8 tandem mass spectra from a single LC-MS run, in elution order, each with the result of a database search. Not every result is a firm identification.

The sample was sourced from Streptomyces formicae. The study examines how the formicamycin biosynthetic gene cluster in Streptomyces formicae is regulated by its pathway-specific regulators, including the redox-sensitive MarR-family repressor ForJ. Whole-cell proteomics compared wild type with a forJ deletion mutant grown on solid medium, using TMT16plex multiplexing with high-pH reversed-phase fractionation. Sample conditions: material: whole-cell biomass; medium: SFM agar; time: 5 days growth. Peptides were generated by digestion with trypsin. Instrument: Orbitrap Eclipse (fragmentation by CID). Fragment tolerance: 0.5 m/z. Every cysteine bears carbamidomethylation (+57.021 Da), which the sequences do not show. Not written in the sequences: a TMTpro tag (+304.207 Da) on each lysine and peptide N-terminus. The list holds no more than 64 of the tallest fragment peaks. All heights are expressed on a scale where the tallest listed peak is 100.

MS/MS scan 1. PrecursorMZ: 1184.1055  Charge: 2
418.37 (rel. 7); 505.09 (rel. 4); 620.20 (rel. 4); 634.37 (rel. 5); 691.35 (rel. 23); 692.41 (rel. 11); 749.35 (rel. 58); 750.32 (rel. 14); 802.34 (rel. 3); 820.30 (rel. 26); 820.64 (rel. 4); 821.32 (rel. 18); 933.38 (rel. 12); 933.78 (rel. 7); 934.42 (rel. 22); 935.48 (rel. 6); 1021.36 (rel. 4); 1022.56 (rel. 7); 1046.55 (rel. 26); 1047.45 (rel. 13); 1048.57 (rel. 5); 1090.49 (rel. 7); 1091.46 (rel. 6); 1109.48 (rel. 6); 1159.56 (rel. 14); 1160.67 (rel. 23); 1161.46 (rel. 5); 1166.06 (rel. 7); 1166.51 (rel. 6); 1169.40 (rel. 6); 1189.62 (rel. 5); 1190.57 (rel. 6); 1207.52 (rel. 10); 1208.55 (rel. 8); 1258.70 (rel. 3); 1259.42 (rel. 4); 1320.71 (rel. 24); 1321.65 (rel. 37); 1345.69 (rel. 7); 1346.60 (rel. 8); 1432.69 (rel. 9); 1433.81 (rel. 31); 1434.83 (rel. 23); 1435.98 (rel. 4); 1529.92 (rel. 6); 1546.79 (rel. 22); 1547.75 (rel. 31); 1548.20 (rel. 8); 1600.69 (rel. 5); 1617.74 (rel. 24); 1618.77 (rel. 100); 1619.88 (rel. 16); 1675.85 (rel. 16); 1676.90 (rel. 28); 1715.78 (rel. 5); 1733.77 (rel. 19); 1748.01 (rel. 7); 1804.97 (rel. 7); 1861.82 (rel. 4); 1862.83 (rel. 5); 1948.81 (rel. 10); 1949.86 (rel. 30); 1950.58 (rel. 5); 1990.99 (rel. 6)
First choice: LSEDGQ(+0.98)SSVLLIEAGGEDSR, 0.50 / LSEDGQSSVLLIEAGGEDSR picked at isotope +1, 0.35
Either deamidation, or the instrument picked a heavier isotope.
Protein match: Choline dehydrogenase (KY5_7983c, A0A291QMQ5)
Ions assigned for the leading candidate: y16 at 1618.77; b4 at 749.35; b10 at 1321.65; b12 at 1547.75; y19 at 1949.86; b13 at 1676.90; y8 at 820.30; y10 at 1046.55; y7 at 691.35; y17 at 1733.77; y16 M+1 at 1619.88; y11 at 1159.56; b4 M+1 at 750.32; y10 M+1 at 1047.45; y9 at 933.38; y7 M+1 at 692.41; y14 at 1432.69; b9 at 1208.55; y13 at 1345.69; b7 at 1022.56; b14 at 1748.01; b1 at 418.37; b15 at 1804.97; b17 at 1990.99; b8 at 1109.48; b12-H2O at 1529.92; b9-H2O at 1190.57; b6 at 935.48; y17-H2O at 1715.78; b3 at 634.37; y16-H2O at 1600.69; b16 at 1861.82; y6 at 620.20; y8-H2O at 802.34; y12 at 1258.70

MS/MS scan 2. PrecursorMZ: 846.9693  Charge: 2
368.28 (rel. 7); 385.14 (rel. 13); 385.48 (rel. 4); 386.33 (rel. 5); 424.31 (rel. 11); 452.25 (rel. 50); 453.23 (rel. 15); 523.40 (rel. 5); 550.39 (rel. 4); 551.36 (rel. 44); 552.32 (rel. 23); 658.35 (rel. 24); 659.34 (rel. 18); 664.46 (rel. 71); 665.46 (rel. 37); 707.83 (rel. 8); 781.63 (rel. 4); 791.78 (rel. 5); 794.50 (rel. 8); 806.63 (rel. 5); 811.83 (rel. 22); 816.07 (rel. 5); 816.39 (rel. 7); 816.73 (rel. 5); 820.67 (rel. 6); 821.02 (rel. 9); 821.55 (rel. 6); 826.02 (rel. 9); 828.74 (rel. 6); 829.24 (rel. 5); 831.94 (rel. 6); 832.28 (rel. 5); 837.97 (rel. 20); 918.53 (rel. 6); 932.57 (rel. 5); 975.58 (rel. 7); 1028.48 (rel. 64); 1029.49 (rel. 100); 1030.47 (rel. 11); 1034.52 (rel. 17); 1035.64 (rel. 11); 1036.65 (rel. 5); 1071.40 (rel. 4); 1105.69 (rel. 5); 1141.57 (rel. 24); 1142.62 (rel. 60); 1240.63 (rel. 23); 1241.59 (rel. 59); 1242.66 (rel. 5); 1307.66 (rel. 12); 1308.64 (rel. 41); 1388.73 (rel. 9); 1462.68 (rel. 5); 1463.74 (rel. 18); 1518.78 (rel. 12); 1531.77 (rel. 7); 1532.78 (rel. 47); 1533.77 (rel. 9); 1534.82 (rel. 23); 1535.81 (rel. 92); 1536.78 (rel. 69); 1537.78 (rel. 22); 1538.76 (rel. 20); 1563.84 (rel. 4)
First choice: FVLPSGEGSEPLR picked at isotope +1, 0.80
Ions assigned: b3 at 664.46; y10 at 1028.48; b1 at 452.25; b2 at 551.36; b3 M+1 at 665.46; y11 at 1141.57; y6 at 658.35; y12 at 1240.63; b7 at 1034.52; b1 M+1 at 453.23; y3 or y7-H2O++ at 385.14; b10 at 1307.66; b7 M+1 at 1035.64; a1 at 424.31; y3-NH3 at 368.28; a2 at 523.40

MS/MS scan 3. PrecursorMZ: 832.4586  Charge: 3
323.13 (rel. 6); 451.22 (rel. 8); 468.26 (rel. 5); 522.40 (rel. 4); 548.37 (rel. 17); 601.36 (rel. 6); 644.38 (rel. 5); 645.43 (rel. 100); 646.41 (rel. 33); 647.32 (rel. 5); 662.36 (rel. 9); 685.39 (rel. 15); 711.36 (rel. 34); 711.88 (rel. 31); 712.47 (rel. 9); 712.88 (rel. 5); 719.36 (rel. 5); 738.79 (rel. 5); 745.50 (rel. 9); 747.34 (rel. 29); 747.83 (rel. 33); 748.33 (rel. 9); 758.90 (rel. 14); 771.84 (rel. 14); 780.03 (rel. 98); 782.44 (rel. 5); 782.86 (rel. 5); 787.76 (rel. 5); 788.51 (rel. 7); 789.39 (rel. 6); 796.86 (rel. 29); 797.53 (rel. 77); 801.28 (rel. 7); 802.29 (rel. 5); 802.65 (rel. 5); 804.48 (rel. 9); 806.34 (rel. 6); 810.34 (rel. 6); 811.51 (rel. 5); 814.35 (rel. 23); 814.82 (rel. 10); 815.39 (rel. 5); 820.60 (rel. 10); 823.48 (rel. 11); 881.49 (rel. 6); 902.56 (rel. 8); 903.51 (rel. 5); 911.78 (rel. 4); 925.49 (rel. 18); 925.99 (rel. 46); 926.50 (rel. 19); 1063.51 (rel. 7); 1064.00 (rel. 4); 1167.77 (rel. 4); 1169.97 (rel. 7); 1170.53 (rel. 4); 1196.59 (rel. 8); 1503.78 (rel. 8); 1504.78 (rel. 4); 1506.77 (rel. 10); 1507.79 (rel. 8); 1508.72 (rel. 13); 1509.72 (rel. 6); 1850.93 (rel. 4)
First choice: TGSPAYGGVNDVAVAWPPK picked at isotope +1, 0.90
Formula: C102[13C]14H178N24[15N]4O32
Calculated monoisotopic mass: 2493.3513 Da
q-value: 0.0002
Protein match: Beta-lactamase (KY5_5681c, A0A291QG68)
Ions assigned: y3 at 645.43; b12++ at 711.36; y3 M+1 at 646.41; b13++ at 747.83; b14++ at 796.86; y4-NH3 at 814.35; b16++ at 925.49; y2 at 548.37; b15-H2O++ at 823.48; b11++ at 662.36; y1 at 451.22; y5 at 902.56; b6 at 881.49; y3++ at 323.13; y5 M+1 at 903.51; a3 at 522.40

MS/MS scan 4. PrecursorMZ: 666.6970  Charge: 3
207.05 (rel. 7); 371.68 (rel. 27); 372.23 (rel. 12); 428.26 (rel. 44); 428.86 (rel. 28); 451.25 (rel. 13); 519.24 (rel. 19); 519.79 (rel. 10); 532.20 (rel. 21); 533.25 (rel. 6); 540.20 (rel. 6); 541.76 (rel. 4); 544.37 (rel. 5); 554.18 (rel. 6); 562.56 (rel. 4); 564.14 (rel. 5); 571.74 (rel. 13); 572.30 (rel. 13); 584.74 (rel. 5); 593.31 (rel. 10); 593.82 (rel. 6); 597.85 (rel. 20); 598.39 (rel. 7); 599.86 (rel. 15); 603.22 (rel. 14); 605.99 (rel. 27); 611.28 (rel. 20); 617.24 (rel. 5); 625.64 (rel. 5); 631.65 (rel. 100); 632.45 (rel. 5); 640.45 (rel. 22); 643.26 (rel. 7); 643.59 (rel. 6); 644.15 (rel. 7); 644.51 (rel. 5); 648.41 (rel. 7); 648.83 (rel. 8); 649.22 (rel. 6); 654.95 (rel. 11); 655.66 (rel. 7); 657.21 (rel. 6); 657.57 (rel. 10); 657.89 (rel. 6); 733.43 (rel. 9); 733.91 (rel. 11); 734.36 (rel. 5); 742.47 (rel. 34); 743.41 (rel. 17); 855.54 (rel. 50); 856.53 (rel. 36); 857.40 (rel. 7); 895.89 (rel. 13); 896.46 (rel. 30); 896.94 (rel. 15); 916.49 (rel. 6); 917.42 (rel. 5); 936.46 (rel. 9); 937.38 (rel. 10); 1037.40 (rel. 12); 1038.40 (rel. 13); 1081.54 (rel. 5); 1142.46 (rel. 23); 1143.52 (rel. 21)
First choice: IGPAVLPEPSEAPEVTS picked at isotope +1, 0.99
Formula: C83[13C]7H146N18[15N]2O30
Calculated monoisotopic mass: 1996.0689 Da
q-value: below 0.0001
Protein match: NADH-quinone oxidoreductase (KY5_4713, A0A291QDF5)
Ions assigned: b6 at 855.54; b6++ at 428.26; b5 at 742.47; b15++ at 896.46; b5++ at 371.68; y11 at 1142.46; y5 at 532.20; y11 M+1 at 1143.52; b5 M+1 at 743.41; y6 at 603.22; b3 at 572.30; b12++ at 733.91; b16-H2O++ at 937.38; y2 at 207.05; b4 at 643.26; y5 M+1 at 533.25; y9 at 916.49; b8 at 1081.54; a3 at 544.37

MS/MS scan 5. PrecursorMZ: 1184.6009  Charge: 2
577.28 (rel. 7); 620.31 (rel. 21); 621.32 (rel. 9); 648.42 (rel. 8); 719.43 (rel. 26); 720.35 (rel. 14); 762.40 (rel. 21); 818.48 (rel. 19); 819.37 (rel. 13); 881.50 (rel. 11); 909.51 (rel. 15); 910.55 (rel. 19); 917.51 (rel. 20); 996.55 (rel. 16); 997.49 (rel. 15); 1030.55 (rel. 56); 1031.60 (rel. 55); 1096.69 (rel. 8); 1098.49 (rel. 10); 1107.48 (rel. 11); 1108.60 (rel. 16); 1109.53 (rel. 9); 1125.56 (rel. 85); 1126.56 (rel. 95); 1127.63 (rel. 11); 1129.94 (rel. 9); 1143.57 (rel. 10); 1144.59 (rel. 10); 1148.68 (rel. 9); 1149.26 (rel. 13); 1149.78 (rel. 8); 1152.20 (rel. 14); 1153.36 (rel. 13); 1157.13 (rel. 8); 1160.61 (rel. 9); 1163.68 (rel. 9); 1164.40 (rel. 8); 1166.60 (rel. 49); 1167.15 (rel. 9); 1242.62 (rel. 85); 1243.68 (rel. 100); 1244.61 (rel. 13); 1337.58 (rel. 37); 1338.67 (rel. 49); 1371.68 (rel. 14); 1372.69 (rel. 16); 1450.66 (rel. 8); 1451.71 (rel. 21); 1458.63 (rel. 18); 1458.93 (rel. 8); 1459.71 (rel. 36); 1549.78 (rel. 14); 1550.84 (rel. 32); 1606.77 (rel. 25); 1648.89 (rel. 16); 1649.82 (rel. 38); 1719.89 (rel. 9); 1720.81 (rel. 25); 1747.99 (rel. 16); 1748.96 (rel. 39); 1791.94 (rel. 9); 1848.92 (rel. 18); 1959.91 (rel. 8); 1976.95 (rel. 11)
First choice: SQGANFSEPDIVVVWDGSR picked at isotope +1, 0.99
Formula: C98[13C]7H160N26[15N]2O34
Calculated monoisotopic mass: 2366.1827 Da
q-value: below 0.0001
Protein match: FtsK/SpoIIIE family protein, putative EssC component of Type VII secretion system (KY5_4642c, A0A291QD03)
Ions assigned: y11 at 1242.62; b8 at 1125.56; y9 at 1030.55; b10 at 1337.58; y6 at 719.43; y5 at 620.31; b5 at 762.40; y8 at 917.51; y7 at 818.48; y13 at 1458.63; b14 at 1747.99; b7 at 996.55; b8-NH3 at 1108.60; b13 at 1648.89; b6 at 909.51; b12 at 1549.78; y6 M+1 at 720.35; y12 at 1371.68; y7 M+1 at 819.37; a6 at 881.50; b8-H2O at 1107.48; b8-NH3 M+1 at 1109.53; y15 at 1719.89; y5 M+1 at 621.32; b11 at 1450.66; b4 at 648.42; b3 at 577.28

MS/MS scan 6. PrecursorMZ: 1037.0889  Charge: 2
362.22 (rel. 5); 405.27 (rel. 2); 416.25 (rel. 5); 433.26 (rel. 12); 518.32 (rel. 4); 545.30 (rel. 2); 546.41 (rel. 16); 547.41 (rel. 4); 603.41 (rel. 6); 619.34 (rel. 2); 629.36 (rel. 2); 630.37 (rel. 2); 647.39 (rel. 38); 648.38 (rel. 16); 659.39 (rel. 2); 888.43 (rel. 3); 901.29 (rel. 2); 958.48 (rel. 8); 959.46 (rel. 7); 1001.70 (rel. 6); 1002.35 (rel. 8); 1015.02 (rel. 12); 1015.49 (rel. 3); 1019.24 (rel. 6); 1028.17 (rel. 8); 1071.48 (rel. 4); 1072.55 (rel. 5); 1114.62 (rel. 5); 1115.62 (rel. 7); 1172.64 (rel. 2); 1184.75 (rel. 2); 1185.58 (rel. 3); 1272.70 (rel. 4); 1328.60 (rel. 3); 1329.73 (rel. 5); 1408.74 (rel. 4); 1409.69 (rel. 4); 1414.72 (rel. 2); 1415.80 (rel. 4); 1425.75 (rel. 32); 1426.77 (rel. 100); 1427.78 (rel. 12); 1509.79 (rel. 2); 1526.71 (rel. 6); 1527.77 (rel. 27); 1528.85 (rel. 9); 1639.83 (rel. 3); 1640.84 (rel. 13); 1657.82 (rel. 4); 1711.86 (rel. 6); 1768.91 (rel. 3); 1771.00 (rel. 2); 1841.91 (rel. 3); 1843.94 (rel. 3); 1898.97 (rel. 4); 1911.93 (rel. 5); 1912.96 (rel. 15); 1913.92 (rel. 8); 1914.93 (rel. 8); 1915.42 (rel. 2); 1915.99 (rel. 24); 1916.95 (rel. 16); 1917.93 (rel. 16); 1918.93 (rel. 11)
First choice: GALTPGSLLGN(+0.98)EIELAGR, 0.90
Formula: C84[13C]7H154N22[15N]2O30
Calculated monoisotopic mass: 2072.1438 Da
Protein match: Transcriptional regulator, GntR family (KY5_6624, A0A291QJ96)
Ions assigned: y14 at 1426.77; b4 at 647.39; y15 at 1527.77; b3 at 546.41; b4 M+1 at 648.38; y16 at 1640.84; y14 M+1 at 1427.78; b2 at 433.26; b13 at 1528.85; prec-H2O++ at 1028.17; b8 at 1001.70; y17 at 1711.86; y4 at 416.25; b9 at 1114.62; y10 at 1072.55; y13 at 1329.73; b1 at 362.22; b14 at 1657.82; b3 M+1 at 547.41; b17 at 1898.97; y14-H2O at 1408.74; a3 at 518.32; b12 at 1415.80; y12 at 1272.70; b16 at 1841.91; b7 at 888.43; y11 at 1185.58; b14-H2O at 1639.83; a2 at 405.27; a4 at 619.34; b15 at 1771.00; b4-H2O at 629.36; y5 at 545.30; y15-H2O at 1509.79

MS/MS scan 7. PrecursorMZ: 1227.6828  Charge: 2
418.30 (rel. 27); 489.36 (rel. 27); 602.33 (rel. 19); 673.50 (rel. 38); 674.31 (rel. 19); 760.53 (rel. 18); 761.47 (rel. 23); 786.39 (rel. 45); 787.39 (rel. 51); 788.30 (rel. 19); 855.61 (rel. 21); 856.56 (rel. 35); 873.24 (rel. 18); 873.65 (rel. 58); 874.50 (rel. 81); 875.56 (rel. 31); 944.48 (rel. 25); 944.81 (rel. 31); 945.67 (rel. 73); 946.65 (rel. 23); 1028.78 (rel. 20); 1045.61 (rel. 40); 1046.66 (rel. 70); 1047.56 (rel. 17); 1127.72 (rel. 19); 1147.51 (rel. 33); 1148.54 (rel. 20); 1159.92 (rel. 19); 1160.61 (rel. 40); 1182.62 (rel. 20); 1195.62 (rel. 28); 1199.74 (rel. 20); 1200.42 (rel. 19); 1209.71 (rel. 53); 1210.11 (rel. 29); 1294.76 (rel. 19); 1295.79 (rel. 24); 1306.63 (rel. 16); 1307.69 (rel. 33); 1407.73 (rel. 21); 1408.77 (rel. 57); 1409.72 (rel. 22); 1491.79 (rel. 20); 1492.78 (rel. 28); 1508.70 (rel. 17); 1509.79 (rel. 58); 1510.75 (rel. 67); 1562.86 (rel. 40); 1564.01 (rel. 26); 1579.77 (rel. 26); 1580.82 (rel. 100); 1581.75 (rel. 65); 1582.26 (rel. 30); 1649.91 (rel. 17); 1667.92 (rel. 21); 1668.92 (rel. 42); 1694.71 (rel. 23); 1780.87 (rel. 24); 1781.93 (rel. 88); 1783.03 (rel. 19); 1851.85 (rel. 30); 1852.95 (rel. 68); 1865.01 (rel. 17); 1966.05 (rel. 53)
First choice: IALASLATNFTTASPVTWQ(+0.98)R picked at isotope +1, 0.90
Formula: C105[13C]7H178N26[15N]2O33
Calculated monoisotopic mass: 2452.3287 Da
Protein match: Uncharacterized protein (KY5_7900c, A0A291QMY5)
Ions assigned: y14 at 1580.82; y7 at 874.50; y8 at 945.67; y9 at 1046.66; y13 M+1 at 1510.75; y14 M+1 at 1581.75; y13 at 1509.79; b6 at 873.65; y12 at 1408.77; y6 at 787.39; b8 at 1045.61; b4 at 673.50; y10 at 1147.51; b7 at 944.81; y7 M+1 at 875.56; y17 at 1851.85; y13-NH3 at 1492.78; b1 at 418.30; b2 at 489.36; b13 at 1579.77; y16 at 1780.87; y8 M+1 at 946.65; y12 M+1 at 1409.72; b6-H2O at 855.61; b11 at 1407.73; y13-H2O or b12-NH3 at 1491.79; y10 M+1 at 1148.54; y11 at 1294.76; b9 at 1159.92; y6 M+1 at 788.30; b4 M+1 at 674.31; b3 at 602.33; b5 at 760.53; y9 M+1 at 1047.56; b14-NH3 at 1649.91; b12 at 1508.70; b10 at 1306.63

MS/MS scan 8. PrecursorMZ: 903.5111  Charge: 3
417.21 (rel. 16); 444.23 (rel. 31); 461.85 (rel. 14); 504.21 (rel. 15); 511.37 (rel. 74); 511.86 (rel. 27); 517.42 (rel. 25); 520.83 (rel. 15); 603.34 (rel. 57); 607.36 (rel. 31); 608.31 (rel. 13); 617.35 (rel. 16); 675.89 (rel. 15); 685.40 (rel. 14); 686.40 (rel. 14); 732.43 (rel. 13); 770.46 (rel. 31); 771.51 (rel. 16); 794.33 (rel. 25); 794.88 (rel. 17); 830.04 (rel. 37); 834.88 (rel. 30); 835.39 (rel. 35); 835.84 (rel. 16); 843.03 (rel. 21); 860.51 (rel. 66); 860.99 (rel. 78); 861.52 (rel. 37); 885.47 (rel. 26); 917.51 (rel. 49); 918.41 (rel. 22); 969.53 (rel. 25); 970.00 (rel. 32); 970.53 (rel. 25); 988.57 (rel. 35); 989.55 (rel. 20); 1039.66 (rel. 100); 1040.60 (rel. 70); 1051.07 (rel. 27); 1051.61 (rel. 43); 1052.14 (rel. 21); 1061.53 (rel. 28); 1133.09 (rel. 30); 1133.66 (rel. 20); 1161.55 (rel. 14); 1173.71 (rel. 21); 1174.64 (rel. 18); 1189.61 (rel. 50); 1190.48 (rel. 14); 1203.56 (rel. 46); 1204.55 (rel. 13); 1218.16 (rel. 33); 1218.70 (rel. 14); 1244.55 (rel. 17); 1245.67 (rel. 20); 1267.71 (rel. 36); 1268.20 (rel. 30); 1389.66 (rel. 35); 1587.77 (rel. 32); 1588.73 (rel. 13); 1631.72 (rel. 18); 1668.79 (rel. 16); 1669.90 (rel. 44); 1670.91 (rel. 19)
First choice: VLPAGPTVPDVIANAAFYYGLVR picked at isotope +1, 0.60 / VLPAGPTVPDVIAN(+0.98)AAFYYGLVR, 0.30
Either deamidation, or the instrument picked a heavier isotope.
Protein match: Glutamate--cysteine ligase (KY5_1104c, A0A291Q3E0)
Ions assigned for the leading candidate: b8 at 1039.66; b15++ at 860.99; b8 M+1 at 1040.60; y7 at 917.51; y8 at 988.57; y15++ at 835.39; b21++ at 1218.16; b17++ at 970.00; y4 at 444.23; y6 at 770.46; y5 at 607.36; b19++ at 1133.09; b18++ at 1051.07; b2 at 517.42; y7 M+1 at 918.41; y10 at 1173.71; y8 M+1 at 989.55; y10 M+1 at 1174.64; y11 at 1244.55; y6 M+1 at 771.51; y15 at 1668.79; b11++ at 675.89; b20++ at 1161.55; b4 at 685.40; y5 M+1 at 608.31; b12++ at 732.43